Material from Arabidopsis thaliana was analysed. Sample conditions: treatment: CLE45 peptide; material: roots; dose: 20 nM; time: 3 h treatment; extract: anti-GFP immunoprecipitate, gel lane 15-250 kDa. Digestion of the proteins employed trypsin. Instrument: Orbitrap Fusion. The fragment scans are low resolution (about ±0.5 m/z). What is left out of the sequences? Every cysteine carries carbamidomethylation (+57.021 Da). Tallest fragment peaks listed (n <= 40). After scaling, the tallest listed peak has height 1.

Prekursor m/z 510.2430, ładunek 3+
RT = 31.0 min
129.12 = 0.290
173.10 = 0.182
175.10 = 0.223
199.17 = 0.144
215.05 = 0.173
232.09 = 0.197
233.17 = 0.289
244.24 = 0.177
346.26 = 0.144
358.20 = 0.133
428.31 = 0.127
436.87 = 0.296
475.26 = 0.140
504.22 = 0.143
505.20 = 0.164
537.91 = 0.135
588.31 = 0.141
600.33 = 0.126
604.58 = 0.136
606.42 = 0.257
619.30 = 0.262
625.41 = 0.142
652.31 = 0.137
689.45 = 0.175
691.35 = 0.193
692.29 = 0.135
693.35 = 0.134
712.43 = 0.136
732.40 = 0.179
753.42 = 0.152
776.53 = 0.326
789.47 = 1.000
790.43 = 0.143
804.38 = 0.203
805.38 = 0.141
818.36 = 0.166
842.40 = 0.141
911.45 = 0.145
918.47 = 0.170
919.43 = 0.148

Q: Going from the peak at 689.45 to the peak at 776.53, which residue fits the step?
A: Spacing 87.08 -> serine (S), residue mass 87.03.

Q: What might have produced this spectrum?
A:
- FIGTAGAASTM(ox)M(ox)NPK (high, 99%)

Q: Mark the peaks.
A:
- 244.24: y(2)
- 358.20: y(3)
- 505.20: y(4)
- 652.31: y(5)
- 753.42: y(6)
- 911.45: y(8)
- 606.42: y(12)^2+
- 691.35: y(14)^2+
- 689.45: b(8)
- 776.53: b(9)
- 600.33: b(7)-H2O
- 233.17: a(2)

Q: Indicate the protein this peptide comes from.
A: Heat shock 70 kDa protein 14 (HSP70-14, Q9S7C0), residues 47 to 61; number of other genes with the same peptide: 8.